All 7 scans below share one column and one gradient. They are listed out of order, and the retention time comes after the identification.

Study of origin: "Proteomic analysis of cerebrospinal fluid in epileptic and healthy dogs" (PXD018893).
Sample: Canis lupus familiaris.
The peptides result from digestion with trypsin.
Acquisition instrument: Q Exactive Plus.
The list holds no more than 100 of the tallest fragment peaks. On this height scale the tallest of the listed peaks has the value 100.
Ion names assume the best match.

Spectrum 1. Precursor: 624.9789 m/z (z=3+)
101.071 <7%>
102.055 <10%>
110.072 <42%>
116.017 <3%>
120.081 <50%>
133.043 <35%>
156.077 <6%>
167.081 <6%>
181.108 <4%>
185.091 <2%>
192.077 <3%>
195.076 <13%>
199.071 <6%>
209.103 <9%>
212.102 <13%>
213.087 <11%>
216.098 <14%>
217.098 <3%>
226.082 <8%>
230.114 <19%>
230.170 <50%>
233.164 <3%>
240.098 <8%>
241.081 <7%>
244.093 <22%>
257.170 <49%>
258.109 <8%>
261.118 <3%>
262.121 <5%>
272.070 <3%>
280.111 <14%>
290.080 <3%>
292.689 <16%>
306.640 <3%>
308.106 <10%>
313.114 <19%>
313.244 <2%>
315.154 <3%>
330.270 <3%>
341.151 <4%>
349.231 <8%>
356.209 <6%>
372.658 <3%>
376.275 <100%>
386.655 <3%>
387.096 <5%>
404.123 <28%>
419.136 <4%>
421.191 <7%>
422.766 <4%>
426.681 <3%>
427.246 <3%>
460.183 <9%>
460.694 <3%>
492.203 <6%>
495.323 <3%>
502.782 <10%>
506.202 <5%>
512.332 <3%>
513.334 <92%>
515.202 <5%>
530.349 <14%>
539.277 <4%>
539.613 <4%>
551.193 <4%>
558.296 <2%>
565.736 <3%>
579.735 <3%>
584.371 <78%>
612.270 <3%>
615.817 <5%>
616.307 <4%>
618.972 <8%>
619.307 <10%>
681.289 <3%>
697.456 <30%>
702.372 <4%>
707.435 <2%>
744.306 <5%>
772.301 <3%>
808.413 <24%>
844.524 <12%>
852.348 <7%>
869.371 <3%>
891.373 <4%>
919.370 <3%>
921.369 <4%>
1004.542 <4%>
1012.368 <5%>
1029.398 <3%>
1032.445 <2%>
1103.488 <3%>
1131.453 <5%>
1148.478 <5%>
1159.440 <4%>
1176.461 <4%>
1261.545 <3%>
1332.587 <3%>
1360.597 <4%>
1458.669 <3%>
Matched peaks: 101.071 a1, 102.055 imm. E, 110.072 imm. H, 120.081 imm. F, 133.043 imm. C(cam), 181.108 internal-AH-CO, 185.091 internal-PD-CO, 209.103 internal-AH, 213.087 internal-PD, 216.098 internal-NE-CO, 226.082 internal-NE-H2O, 230.114 a2, 230.170 cleaved tag, 240.098 b2-H2O, 241.081 b2-NH3, 244.093 internal-NE, 257.170 y2²⁺, 258.109 b2, 272.070 internal-EC[Carbamidomethyl]-H2O, 280.111 internal-C[Carbamidomethyl]F-CO, 290.080 internal-EC[Carbamidomethyl], 292.689 y3²⁺, 308.106 internal-C[Carbamidomethyl]F, 349.231 y4²⁺, 376.275 y1, 404.123 internal-NEC[Carbamidomethyl], 421.191 internal-C[Carbamidomethyl]FL, 422.766 y5²⁺, 426.681 b7-NH3²⁺, 495.323 y2-H2O, 502.782 y6²⁺, 506.202 b8-H2O²⁺, 513.334 y2, 515.202 b8²⁺, 539.277 y11³⁺, 539.613 y11³⁺ 13C, 551.193 internal-NEC[Carbamidomethyl]F, 558.296 y7-H2O²⁺, 579.735 b9-H2O²⁺, 584.371 y3, 612.270 internal-PDRNE, 618.972 precursor-H2O³⁺, 619.307 precursor-NH3³⁺, 697.456 y4, 702.372 y9²⁺, 772.301 internal-PDRNEC[Carbamidomethyl], 808.413 y11²⁺, 844.524 y5, 852.348 b7-NH3, 869.371 b7, 1029.398 b8, 1159.440 b9-NH3, 1360.597 b11
Best match: QEPDRNEC[Carbamidomethyl]FLAHK[TMT6plex]
Chance of being right: 99%
Other contenders: -
RT: 55.4 min

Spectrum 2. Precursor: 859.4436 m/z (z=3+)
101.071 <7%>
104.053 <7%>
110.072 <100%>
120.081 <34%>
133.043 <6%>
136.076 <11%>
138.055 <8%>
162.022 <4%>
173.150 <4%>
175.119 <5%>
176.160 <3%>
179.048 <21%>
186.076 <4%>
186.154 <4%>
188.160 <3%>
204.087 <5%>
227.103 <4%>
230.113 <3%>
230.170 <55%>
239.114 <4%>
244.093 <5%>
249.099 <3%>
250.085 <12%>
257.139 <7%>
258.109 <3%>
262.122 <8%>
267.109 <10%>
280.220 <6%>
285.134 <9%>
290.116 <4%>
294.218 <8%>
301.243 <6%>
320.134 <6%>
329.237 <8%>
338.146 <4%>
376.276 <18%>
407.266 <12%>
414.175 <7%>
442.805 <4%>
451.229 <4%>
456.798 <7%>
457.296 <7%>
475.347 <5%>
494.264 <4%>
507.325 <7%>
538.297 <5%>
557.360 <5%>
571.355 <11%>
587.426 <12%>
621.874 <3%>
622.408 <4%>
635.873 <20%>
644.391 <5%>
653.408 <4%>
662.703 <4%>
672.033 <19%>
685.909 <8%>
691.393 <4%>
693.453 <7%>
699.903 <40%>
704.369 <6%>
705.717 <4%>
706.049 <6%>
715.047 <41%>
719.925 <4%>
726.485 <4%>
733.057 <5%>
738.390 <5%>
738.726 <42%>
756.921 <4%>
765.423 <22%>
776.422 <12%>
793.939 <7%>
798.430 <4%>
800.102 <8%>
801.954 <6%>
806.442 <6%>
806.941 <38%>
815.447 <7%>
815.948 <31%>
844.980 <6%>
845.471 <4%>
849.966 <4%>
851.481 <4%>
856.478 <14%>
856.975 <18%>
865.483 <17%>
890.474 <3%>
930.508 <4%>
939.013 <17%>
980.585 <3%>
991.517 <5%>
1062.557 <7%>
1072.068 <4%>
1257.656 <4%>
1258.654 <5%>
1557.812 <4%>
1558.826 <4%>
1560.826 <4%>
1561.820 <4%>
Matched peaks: 101.071 imm. Q, 104.053 imm. M, 110.072 imm. H, 120.081 imm. F, 133.043 imm. C(cam), 179.048 y1, 227.103 internal-PE, 230.113 internal-TQ, 230.170 cleaved tag, 239.114 internal-HE-CO, 249.099 internal-HE-H2O, 250.085 y2, 257.139 internal-FH-CO, 258.109 internal-QE, 267.109 internal-HE, 285.134 internal-FH, 294.218 b1²⁺, 320.134 internal-HEA-H2O, 338.146 internal-HEA, 407.266 b3²⁺, 414.175 internal-FHE, 451.229 internal-HEAL, 456.798 b4²⁺, 457.296 b4²⁺ 13C, 507.325 b5²⁺, 571.355 b6²⁺, 587.426 b1, 635.873 b7²⁺, 691.393 b8-NH3²⁺, 699.903 b8²⁺, 765.423 b9²⁺, 806.941 b10-H2O²⁺, 815.948 b10²⁺, 856.478 b11-H2O²⁺, 856.975 b11-NH3²⁺, 865.483 b11²⁺, 930.508 b12-NH3²⁺, 939.013 b12²⁺, 1072.068 b14²⁺
Best match: [TMT6plex]-K[TMT6plex]PEVTQEQMTVFHEALAC[Carbamidomethyl]
Chance of being right: 99%
Other contenders: -
RT: 89.4 min

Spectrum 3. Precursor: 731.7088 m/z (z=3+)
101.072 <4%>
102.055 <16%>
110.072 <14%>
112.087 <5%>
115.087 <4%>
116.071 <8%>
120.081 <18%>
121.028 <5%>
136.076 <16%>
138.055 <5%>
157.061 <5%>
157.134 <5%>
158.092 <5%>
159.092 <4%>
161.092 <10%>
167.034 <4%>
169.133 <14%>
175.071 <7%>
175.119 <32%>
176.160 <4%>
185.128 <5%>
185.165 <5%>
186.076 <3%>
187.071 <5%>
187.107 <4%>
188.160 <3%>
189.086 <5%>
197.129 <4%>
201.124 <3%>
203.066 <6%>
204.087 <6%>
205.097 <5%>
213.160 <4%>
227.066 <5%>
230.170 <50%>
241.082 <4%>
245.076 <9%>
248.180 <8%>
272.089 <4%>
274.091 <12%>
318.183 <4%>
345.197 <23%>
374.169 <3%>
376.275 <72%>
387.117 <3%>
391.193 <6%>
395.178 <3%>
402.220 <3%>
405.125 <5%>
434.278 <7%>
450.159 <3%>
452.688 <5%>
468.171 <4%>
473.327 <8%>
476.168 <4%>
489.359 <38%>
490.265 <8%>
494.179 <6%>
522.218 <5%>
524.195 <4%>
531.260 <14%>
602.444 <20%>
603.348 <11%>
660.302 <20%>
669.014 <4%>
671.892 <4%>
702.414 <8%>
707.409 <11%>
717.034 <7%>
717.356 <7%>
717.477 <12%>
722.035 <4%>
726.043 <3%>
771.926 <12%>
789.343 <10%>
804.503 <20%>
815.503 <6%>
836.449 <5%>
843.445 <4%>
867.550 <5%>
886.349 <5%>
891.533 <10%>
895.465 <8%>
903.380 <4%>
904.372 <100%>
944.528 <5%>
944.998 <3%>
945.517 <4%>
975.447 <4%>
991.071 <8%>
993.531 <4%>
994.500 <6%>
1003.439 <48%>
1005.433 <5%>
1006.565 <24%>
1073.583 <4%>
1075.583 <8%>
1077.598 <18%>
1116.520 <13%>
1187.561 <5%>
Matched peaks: 102.055 imm. E, 157.061 internal-SS-H2O, 157.134 internal-LA-CO, 175.071 internal-SS, 185.128 internal-LA, 185.165 internal-VL-CO, 187.071 internal-GE, 203.066 internal-N[Deamidated]S, 213.160 internal-VL, 227.066 internal-ED-H2O, 230.170 cleaved tag, 245.076 internal-ED, 345.197 b1, 376.275 y1, 402.220 b2, 405.125 internal-N[Deamidated]SSD, 489.359 y2, 531.260 b3, 602.444 y3, 660.302 b4, 789.343 b5, 804.503 y5, 891.533 y6, 904.372 b6, 975.447 a7, 1003.439 b7, 1006.565 y7, 1077.598 y8, 1116.520 b8, 1187.561 b9
Best match: [TMT6plex]-N[Deamidated]GEEEDVLAN[Deamidated]SSDLLK[TMT6plex]
Chance of being right: 99%
Other contenders: -
RT: 96.0 min

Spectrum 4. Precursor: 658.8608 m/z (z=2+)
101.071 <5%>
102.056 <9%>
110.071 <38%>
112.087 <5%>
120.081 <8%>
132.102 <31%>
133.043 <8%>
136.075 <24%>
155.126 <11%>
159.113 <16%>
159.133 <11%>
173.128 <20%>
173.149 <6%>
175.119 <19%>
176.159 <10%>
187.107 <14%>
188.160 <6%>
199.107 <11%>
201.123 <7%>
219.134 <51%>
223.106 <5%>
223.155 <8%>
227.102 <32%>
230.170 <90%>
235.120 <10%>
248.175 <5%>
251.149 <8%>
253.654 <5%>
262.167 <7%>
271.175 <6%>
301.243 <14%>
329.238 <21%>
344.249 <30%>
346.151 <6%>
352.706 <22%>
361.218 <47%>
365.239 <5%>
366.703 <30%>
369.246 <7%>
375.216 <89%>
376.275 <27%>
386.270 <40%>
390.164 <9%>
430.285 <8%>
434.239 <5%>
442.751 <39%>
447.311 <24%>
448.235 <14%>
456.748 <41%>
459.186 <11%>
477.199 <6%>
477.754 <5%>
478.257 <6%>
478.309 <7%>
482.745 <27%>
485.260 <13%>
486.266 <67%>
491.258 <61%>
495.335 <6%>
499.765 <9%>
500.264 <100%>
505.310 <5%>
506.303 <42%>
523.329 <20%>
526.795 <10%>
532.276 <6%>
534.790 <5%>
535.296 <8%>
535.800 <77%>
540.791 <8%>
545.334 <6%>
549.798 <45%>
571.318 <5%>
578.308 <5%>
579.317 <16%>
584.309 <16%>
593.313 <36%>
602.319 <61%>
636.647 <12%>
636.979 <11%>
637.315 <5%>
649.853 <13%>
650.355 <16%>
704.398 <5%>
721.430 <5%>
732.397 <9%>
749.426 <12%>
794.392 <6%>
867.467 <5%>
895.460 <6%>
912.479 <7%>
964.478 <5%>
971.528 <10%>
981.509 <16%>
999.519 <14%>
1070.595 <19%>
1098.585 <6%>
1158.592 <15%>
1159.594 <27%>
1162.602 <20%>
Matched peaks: 102.056 imm. E, 110.071 imm. H, 112.087 imm. R-NH3, 132.102 y1, 136.075 imm. Y, 159.113 internal-SV-CO, 187.107 internal-SV, 199.107 internal-PE-CO, 201.123 y2-H2O, 219.134 y2, 227.102 internal-PE, 230.170 cleaved tag, 235.120 internal-HP, 366.703 b4-NH3²⁺, 375.216 b4²⁺, 386.270 b1, 390.164 internal-PEY, 448.235 b5-NH3²⁺, 456.748 b5²⁺, 477.199 internal-PEYS, 491.258 b6-H2O²⁺, 495.335 a2, 500.264 b6²⁺, 506.303 b2-NH3, 523.329 b2, 540.791 b7-H2O²⁺, 549.798 b7²⁺, 584.309 b8-H2O²⁺, 593.313 b8²⁺, 649.853 precursor-H2O²⁺, 650.355 precursor-H2O²⁺ 13C, 721.430 a4, 732.397 b4-NH3, 749.426 b4, 794.392 y7, 895.460 b5-NH3, 912.479 b5, 971.528 a6, 981.509 b6-H2O, 999.519 b6, 1070.595 a7, 1098.585 b7
Best match: [TMT6plex]-RHPEYSVSL
Chance of being right: 99%
Other contenders: -
RT: 62.4 min

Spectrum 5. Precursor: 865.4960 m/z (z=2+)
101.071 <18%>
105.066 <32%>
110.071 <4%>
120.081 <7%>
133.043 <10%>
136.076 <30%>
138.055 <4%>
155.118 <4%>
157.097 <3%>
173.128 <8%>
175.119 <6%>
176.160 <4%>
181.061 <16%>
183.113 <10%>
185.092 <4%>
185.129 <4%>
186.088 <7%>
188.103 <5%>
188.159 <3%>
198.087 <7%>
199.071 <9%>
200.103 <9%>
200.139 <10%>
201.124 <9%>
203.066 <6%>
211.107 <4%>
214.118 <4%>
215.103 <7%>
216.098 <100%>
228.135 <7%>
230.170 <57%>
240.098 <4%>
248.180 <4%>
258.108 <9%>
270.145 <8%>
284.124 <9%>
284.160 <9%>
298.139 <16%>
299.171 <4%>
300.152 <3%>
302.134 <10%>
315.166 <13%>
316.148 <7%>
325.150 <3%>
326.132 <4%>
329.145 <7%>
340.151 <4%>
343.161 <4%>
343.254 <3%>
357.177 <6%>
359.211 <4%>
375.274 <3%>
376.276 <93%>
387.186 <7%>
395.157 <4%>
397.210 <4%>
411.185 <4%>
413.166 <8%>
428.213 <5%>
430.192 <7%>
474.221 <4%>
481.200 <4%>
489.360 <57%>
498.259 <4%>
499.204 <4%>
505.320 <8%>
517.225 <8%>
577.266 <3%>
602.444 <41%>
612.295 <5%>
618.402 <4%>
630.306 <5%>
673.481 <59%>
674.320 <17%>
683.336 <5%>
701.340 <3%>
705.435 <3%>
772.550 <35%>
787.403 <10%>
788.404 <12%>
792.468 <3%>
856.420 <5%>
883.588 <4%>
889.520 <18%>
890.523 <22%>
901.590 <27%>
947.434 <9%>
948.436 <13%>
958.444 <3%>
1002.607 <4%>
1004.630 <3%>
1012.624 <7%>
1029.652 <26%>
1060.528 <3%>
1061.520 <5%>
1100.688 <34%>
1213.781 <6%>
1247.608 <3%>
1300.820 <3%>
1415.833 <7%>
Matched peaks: 101.071 imm. Q, 173.128 internal-SL-CO, 183.113 internal-SL-H2O, 185.129 internal-LA, 188.103 a2, 198.087 b2-H2O, 199.071 b2-NH3, 200.103 internal-AQ, 200.139 internal-QV-CO, 201.124 internal-SL, 203.066 internal-DS, 215.103 internal-VD, 216.098 b2, 228.135 internal-QV, 230.170 cleaved tag, 240.098 internal-QE-H2O, 258.108 internal-QE, 284.124 internal-VDS-H2O, 298.139 b3-NH3, 302.134 internal-VDS, 315.166 b3, 316.148 internal-DSL, 329.145 internal-AQE, 343.161 internal-QVD, 357.177 internal-QEV, 376.276 y1, 387.186 internal-DSLA, 413.166 b4-NH3, 428.213 internal-AQEV, 430.192 b4, 489.360 y2, 517.225 b5, 602.444 y3, 612.295 b6-H2O, 630.306 b6, 673.481 y4, 683.336 b7-H2O, 701.340 b7, 772.550 y5, 883.588 y6-H2O, 901.590 y6, 958.444 b9, 1012.624 y7-NH3, 1029.652 y7, 1100.688 y8, 1213.781 y9, 1415.833 y11
Best match: SQVDSLAQEVALLK[TMT6plex]
Chance of being right: 99%
Other contenders: -
RT: 102.0 min

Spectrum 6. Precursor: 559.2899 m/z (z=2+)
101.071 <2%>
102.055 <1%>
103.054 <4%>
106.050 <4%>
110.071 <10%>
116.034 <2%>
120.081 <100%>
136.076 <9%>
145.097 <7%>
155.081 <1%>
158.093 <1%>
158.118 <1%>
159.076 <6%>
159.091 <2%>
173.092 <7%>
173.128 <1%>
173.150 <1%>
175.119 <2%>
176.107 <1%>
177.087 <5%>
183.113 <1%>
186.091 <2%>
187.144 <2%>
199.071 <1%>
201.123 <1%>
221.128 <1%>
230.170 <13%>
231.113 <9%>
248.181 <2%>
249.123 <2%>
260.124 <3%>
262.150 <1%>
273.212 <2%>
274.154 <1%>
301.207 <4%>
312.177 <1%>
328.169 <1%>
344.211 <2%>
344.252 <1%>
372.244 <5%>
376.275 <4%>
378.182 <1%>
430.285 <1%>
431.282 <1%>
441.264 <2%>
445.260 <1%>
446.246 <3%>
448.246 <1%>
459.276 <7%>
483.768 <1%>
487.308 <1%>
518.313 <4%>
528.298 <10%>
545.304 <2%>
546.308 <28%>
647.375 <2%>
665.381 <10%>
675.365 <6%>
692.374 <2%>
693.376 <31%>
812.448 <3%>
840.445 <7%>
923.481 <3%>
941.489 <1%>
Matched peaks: 106.050 y1, 120.081 imm. F, 145.097 internal-TA-CO, 155.081 internal-TA-H2O, 159.076 y2-H2O, 173.092 internal-TA, 177.087 y2, 221.128 internal-FT-CO, 230.170 cleaved tag, 231.113 internal-FT-H2O, 249.123 internal-FT, 260.124 y3-H2O, 273.212 a1, 301.207 b1, 344.252 a2, 372.244 b2, 431.282 a3, 441.264 b3-H2O, 459.276 b3, 518.313 a4, 528.298 b4-H2O, 546.308 b4, 665.381 a5, 675.365 b5-H2O, 693.376 b5, 812.448 a6, 840.445 b6, 923.481 b7-H2O, 941.489 b7
Best match: [TMT6plex]-AASSFFTAS
Chance of being right: 99%
Other contenders: -
RT: 91.2 min

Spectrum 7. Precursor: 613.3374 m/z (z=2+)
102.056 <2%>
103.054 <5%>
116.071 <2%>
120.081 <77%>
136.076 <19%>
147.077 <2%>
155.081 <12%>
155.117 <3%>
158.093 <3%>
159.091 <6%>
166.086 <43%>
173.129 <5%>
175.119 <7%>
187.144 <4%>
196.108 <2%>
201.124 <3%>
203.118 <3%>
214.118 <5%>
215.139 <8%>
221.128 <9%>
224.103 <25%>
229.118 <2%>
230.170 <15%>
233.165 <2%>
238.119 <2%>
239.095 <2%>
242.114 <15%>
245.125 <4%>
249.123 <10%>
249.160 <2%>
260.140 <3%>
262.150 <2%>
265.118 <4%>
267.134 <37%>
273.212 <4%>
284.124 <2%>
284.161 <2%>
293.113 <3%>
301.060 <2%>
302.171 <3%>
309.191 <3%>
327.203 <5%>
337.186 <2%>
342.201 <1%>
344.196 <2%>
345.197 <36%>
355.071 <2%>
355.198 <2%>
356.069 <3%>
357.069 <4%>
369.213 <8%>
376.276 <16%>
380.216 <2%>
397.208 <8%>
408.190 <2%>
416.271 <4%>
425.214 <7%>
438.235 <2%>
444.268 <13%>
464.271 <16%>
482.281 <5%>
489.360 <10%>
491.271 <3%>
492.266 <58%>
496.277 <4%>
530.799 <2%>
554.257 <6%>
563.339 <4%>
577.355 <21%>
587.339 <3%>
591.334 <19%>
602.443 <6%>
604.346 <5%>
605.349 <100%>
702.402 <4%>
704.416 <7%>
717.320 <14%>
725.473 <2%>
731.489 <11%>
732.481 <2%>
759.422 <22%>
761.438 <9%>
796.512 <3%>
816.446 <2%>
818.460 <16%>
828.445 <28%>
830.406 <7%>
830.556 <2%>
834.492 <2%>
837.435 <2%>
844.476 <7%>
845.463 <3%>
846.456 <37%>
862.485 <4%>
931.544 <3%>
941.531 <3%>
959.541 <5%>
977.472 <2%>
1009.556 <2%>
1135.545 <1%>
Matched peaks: 120.081 imm. F, 155.081 internal-PG, 166.086 y1, 173.129 internal-SI-CO, 187.144 internal-IT-CO, 201.124 internal-SI, 215.139 internal-IT, 224.103 internal-PGS-H2O, 230.170 cleaved tag, 242.114 internal-PGS, 249.123 y2-H2O, 267.134 y2, 284.161 internal-SIT-H2O, 302.171 internal-SIT, 345.197 b1, 355.198 internal-LPGS, 380.216 y3, 464.271 a2, 492.266 b2, 577.355 a3, 587.339 b3-H2O, 605.349 b3, 702.402 b4, 759.422 b5, 818.460 a6, 828.445 b6-H2O, 846.456 b6, 931.544 a7, 941.531 b7-H2O, 959.541 b7
Best match: [TMT6plex]-DFLPGSITF
Chance of being right: 99%
Other contenders: -
RT: 118.7 min